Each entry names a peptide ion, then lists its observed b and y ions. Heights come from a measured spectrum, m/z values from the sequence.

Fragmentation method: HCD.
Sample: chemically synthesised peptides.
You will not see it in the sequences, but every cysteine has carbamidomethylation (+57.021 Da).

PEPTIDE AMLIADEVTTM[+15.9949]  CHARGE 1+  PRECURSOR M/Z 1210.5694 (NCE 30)
166.053 21.0 <y1>
203.085 38.0 <b2>
267.101 40.0 <y2>
316.169 100.0 <b3>
368.149 27.0 <y3>
429.253 34.0 <b4>
500.290 19.0 <b5>
615.317 10.0 <b6>
744.360 21.0 <b7>

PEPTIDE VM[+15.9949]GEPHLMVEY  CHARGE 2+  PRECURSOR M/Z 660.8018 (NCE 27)
182.081 100.0 <y1>
247.111 69.6 <b2>
304.133 7.6 <b3>
311.124 22.8 <y2>
334.147 16.5 <b6++>
390.689 48.1 <b7++>
410.192 13.9 <y3>
433.175 22.8 <b4>
456.209 62.0 <b8++>
505.744 41.8 <b9++>
541.233 2.5 <y4>
570.265 53.2 <b10++>
611.268 6.3 <y10++>
667.287 16.5 <b6>
780.371 26.6 <b7>
791.376 3.8 <y6>
888.428 49.4 <y7>
911.411 84.8 <b8>
1010.480 86.1 <b9>
1017.471 5.1 <y8>
1074.492 79.7 <y9>
1139.522 57.0 <b10>
1221.528 24.0 <y10>

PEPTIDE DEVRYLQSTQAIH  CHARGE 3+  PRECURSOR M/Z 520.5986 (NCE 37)
156.077 100.0 <y1>
245.077 21.0 <b2>
250.627 4.0 <b4++>
269.161 19.0 <y2>
285.156 3.0 <y5++>
332.158 1.0 <b5++>
340.198 13.0 <y3>
344.145 2.0 <b3>
468.257 5.0 <y4>
500.246 26.0 <b4>
569.304 7.0 <y5>
608.825 2.0 <y10++>
656.336 12.0 <y6>
658.359 3.0 <y11++>
663.310 25.0 <b5>
776.394 23.0 <b6>
784.395 1.0 <y7>
904.452 6.0 <b7>
991.484 1.0 <b8>

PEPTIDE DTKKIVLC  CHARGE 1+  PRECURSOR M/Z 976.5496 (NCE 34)
179.048 14.0 <y1>
217.082 4.0 <b2>
292.133 9.0 <y2>
345.177 19.0 <b3>
391.201 2.0 <y3>
473.272 55.0 <b4>
586.356 100.0 <b5>
632.380 13.0 <y5>
685.424 73.0 <b6>
760.475 4.0 <y6>
798.508 36.0 <b7>
861.523 4.0 <y7>

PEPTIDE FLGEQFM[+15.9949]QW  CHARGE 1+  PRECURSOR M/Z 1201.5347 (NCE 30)
205.097 26.0 <y1>
261.160 84.0 <b2>
318.181 44.0 <b3>
333.156 82.0 <y2>
447.224 54.0 <b4>
480.191 100.0 <y3>
575.282 79.0 <b5>
627.260 32.0 <y4>
722.351 69.0 <b6>
869.386 42.0 <b7>
997.445 37.0 <b8>

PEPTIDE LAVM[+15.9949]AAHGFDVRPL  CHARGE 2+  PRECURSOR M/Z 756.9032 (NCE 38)
185.128 33.0 <b2>
229.155 21.0 <y2>
284.197 16.0 <b3>
385.256 9.0 <y3>
431.232 5.0 <b4>
470.754 19.0 <y8++>
484.324 100.0 <y4>
502.269 4.0 <b5>
506.272 4.0 <y9++>
541.791 6.0 <y10++>
573.307 3.0 <b6>
599.351 6.0 <y5>
615.308 5.0 <y11++>
664.843 3.0 <y12++>
700.361 3.0 <y13++>
710.365 1.0 <b7>
746.420 7.0 <y6>
767.387 2.0 <b8>
803.441 49.0 <y7>
940.500 45.0 <y8>
1011.537 27.0 <y9>
1029.482 3.0 <b10>
1082.574 24.0 <y10>
1229.609 3.0 <y11>

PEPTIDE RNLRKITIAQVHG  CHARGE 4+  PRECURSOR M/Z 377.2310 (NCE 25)
213.098 63.0 <y2>
256.135 11.0 <y5++>
294.859 6.8 <b7+++>
312.167 27.4 <y3>
312.677 6.8 <y6++>
332.554 8.2 <b8+++>
334.719 9.6 <b5++>
356.233 9.6 <b9+++>
391.261 15.1 <b6++>
440.225 24.7 <y4>
441.785 53.4 <b7++>
498.327 23.3 <b8++>
511.262 100.0 <y5>
533.846 11.0 <b9++>
597.875 19.2 <b10++>
624.346 11.0 <y6>

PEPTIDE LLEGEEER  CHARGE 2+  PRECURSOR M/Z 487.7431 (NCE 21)
175.119 2.0 <y1>
227.175 55.0 <b2>
304.162 3.0 <y2>
356.218 9.0 <b3>
374.659 5.0 <y6++>
431.201 8.0 <y7++>
433.204 4.0 <y3>
562.247 2.0 <y4>
619.268 28.0 <y5>
748.311 100.0 <y6>
861.395 10.0 <y7>

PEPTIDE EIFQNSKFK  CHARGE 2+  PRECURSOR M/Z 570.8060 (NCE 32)
147.113 25.0 <y1>
243.134 31.0 <b2>
294.181 23.0 <y2>
376.208 6.0 <y6++>
422.276 9.0 <y3>
449.743 49.0 <y7++>
506.285 11.0 <y8++>
509.308 18.0 <y4>
623.351 54.0 <y5>
751.410 38.0 <y6>
898.478 100.0 <y7>
994.499 5.0 <b8>
1011.562 2.0 <y8>

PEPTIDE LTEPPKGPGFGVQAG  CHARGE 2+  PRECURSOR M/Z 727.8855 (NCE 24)
147.076 4.0 <y2>
215.139 14.0 <b2>
275.135 25.0 <y3>
344.182 11.0 <b3>
374.203 2.0 <y4>
431.225 4.0 <y5>
441.234 3.0 <b4>
507.772 1.0 <y11++>
512.777 1.0 <b10++>
538.287 3.0 <b5>
541.287 10.0 <b11++>
556.298 100.0 <y12++>
578.293 2.0 <y6>
590.822 16.0 <b12++>
620.820 10.0 <y13++>
654.851 46.0 <b13++>
666.382 2.0 <b6>
671.344 2.0 <y14++>
690.370 42.0 <b14++>
723.404 3.0 <b7>
732.367 3.0 <y8>
789.389 4.0 <y9>
877.478 2.0 <b9>
1014.537 6.0 <y11>
1024.546 5.0 <b10>
1081.568 12.0 <b11>
1111.589 25.0 <y12>
1180.636 34.0 <b12>
1240.632 4.0 <y13>
1308.695 2.0 <b13>

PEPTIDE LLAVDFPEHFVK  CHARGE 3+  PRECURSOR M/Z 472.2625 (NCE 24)
147.113 3.0 <y1>
227.175 27.0 <b2>
246.181 2.0 <y2>
298.213 5.0 <b3>
378.706 7.0 <y6++>
393.250 2.0 <y3>
452.240 14.0 <y7++>
509.753 15.0 <y8++>
512.308 1.0 <b5>
530.309 2.0 <y4>
559.287 17.0 <y9++>
594.806 100.0 <y10++>
651.348 21.0 <y11++>
659.351 2.0 <y5>
756.404 27.0 <y6>
903.472 7.0 <y7>
1018.499 18.0 <y8>
1117.568 2.0 <y9>